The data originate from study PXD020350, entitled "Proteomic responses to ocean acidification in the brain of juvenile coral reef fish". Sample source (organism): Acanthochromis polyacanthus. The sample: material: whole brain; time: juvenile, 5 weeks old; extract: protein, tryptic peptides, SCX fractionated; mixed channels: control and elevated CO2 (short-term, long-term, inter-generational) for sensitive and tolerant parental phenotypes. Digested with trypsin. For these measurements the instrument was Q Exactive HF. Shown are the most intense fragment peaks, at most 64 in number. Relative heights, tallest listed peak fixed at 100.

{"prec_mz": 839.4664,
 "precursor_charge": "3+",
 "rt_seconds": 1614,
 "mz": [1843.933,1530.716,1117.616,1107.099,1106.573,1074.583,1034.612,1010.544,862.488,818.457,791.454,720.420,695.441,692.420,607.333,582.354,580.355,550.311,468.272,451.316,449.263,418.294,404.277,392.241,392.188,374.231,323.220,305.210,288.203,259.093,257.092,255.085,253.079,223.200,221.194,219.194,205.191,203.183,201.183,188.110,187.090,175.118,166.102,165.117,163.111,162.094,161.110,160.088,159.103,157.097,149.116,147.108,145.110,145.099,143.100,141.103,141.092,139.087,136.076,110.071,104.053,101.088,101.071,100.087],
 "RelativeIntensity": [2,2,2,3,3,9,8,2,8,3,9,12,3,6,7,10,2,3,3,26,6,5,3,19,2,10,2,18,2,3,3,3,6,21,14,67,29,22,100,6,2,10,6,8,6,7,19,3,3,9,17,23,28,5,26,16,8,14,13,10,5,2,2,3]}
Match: [+304.2054]-SGTGIAAM[+15.9949]SVMRPELIMK[+304.2054], probability 50% / [+304.2054]-SGTGIAAMSVM[+15.9949]RPELIMK[+304.2054], probability 50%
The doubt is over which residue is modified.
Measured neutral mass: 2515.377 Da
Fragment annotation for the first candidate:
- 451.316: y1+
- 582.354: y2+
- 695.441: y3+
- 1034.612: y6+
- 392.241: b1+
- 449.263: b2+
- 550.311: b3+
- 607.333: b4+
- 720.420: b5+
- 791.454: b6+
- 862.488: b7+
- 692.420: a5+
- 104.053: immonium M
- 305.210: tag ion